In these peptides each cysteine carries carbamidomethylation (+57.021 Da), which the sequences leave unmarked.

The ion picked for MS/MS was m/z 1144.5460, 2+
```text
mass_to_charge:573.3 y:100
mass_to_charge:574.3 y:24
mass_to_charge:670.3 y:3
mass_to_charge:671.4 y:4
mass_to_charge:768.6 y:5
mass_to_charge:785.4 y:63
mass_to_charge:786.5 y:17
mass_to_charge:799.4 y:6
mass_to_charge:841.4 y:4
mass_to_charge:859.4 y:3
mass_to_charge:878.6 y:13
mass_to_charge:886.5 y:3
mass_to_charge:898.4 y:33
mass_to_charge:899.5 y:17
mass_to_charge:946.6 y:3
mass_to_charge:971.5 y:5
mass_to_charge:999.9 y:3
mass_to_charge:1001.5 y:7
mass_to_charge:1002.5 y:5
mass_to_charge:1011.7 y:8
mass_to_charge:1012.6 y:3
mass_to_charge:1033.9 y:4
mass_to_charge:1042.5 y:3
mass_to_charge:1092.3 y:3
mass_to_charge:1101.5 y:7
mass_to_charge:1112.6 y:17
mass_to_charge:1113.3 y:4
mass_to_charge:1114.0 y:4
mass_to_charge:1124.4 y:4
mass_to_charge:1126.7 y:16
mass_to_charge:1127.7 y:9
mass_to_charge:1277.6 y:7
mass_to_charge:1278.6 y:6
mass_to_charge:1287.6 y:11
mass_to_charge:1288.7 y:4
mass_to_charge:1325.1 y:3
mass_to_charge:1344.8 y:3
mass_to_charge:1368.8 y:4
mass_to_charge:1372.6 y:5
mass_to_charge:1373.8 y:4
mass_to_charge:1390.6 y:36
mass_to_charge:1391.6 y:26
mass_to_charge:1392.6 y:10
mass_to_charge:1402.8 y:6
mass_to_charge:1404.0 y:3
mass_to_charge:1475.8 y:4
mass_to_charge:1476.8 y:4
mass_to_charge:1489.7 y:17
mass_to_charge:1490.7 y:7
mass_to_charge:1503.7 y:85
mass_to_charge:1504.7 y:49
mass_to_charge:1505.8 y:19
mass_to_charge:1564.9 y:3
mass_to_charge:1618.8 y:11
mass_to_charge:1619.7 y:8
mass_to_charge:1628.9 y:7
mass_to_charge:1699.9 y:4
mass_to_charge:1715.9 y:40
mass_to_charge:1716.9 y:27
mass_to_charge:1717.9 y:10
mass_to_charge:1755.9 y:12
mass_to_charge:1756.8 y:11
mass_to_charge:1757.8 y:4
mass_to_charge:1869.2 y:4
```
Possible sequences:
  GFQSIHESDM(+31.99)LLLPDPETAR, high, 90%
Share of listed intensity explained: 80%
Bonds covered: 10 of 19
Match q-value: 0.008
Protein match: Glutamine synthetase (glnA1, P9WN39)
Residues: 60-79
Protein's organism: Mycobacterium tuberculosis
Order not shown by the fragments: G1-F2, Q3-I5, M10-L11, P14-D15, P16-R20
Peaks accounted for: 573.3 [y5], 574.3 [y5 M+1], 785.4 [y7], 786.5 [y7 M+1], 799.4 [b7], 878.6 [y15²⁺], 886.5 [b8], 898.4 [y8], 899.5 [y8 M+1], 1001.5 [b9], 1002.5 [b9 M+1], 1011.7 [y9], 1012.6 [y9 M+1], 1042.5 [y18²⁺], 1277.6 [b11], 1278.6 [b11 M+1], 1287.6 [y11], 1288.7 [y11 M+1], 1372.6 [b12-H2O], 1373.8 [b12-H2O M+1], 1390.6 [b12], 1391.6 [b12 M+1], 1402.8 [y12], 1404.0 [y12 M+1], 1475.8 [a13], 1489.7 [y13], 1490.7 [y13 M+1], 1503.7 [b13], 1504.7 [b13 M+1], 1618.8 [y14], 1619.7 [y14 M+1], 1715.9 [b15], 1716.9 [b15 M+1], 1755.9 [y15], 1756.8 [y15 M+1]

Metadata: Source species: Mycobacterium tuberculosis variant bovis BCG. Experimental condition: strain: BCG; material: membrane vesicles; extract: SDS-PAGE in-gel tryptic digest. Digestion of the proteins employed trypsin. Analysis was carried out on LTQ Orbitrap Velos Pro. Fragments were measured at unit resolution, so match them within 0.5 m/z.